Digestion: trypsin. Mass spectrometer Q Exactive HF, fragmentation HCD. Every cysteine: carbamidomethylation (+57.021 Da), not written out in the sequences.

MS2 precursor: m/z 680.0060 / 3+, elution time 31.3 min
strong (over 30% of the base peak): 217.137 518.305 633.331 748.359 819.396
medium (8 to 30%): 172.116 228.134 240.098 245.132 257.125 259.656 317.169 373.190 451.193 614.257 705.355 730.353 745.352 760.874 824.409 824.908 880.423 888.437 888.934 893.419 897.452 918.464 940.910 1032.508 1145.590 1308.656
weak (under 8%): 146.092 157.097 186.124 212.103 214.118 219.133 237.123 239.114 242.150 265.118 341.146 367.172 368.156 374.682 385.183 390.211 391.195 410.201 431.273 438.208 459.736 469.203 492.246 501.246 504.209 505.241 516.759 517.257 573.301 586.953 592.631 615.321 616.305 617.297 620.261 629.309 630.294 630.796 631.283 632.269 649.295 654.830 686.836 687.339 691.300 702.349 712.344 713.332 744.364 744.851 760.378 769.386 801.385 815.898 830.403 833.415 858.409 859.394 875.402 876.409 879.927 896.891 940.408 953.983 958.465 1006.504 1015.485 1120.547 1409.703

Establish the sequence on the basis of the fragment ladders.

The 3+ precursor at m/z 680.0060 corresponds to a neutral mass of 2036.996 Da.

y ladder (C-terminus first), start = water + proton (19.018):
y? 431.273: +412.255 = an unresolved gap
y? 518.305: +87.032 = S
y? 633.331: +115.026 = a gap consistent with D
y? 748.359: +115.028 = D
y? 819.396: +71.037 = A
y? 918.464: +99.068 = V
y? 1032.508: +114.044 = N
y? 1145.590: +113.082 = L/I
y? 1308.656: +163.066 = Y
y? 1409.703: +101.047 = T
The last y ion falls 628.30 short of MH+, which corresponds to an unresolved gap

b series read N-terminus first; origin at a proton (1.007):
b2 245.132: +244.125 = a gap consistent with F + P, or L/I + M
b3 373.190: +128.058 = Q
b4 501.246: +128.056 = Q
b5 629.309: +128.063 = Q
b6 730.353: +101.044 = T
b7 893.419: +163.066 = Y
b8 1006.504: +113.085 = L/I
b9 1120.547: +114.043 = N

The steps fix [244.125]QQQTYLNVAD[115.026]S[412.255], where a mass stands for residues that they leave open. Read L as L or I.

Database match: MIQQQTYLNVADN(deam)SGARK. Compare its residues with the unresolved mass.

- MI: calculated 244.125, observed 244.125
- N(deam): calculated 115.027, observed 115.026
- GARK: calculated 412.255, observed 412.255
Whole peptide: calculated 2036.995 Da, measured 2036.996.

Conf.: firm, 99%
Annotated peaks: y4 (431.273) | y5 +S (518.305) | y5^2 (259.656) | y6 +N(deam) (633.331) | y6^2 (317.169) | y7 +D (748.359) | y7^2 (374.682) | y8 +A (819.396) | y8^2 (410.201) | y9 +V (918.464) | y9^2 (459.736) | y10 +N (1032.508) | y10^2 (516.759) | y11 +L (1145.590) | y11^2 (573.301) | y12 +Y (1308.656) | y12^2 (654.830) | y13 +T (1409.703) | y13^2 (705.355) | y14^2 +Q (769.386) | y15^2 +Q (833.415) | y17^2 +IQ (953.983) | b2 +MI (245.132) | b3 +Q (373.190) | b4 +Q (501.246) | b5 +Q (629.309) | b6 +T (730.353) | b7 +Y (893.419) | b8 +L (1006.504) | b9 +N (1120.547) | y6-18 (615.321) | y6-17 (616.305) | y8-18 (801.385) | y10-17 (1015.485) | y14-18^2 (760.378) | y14-17^2 (760.874) | y15-18^2 (824.409) | y15-17^2 (824.908) | y16-18^2 (888.437) | y16-17^2 (888.934) | b6-18 (712.344) | b6-17 (713.332) | b7-18 (875.402) | a2 (217.137) | NV-28 internal (186.124) | NV internal (214.118) | LN internal (228.134) | TY-28 internal (237.123) | IQ internal (242.150) | QQ internal (257.125) | TY internal (265.118) | QQQ internal (385.183) | YLN internal (391.195) | TYLN internal (492.246) | y10^2 M+1 (517.257)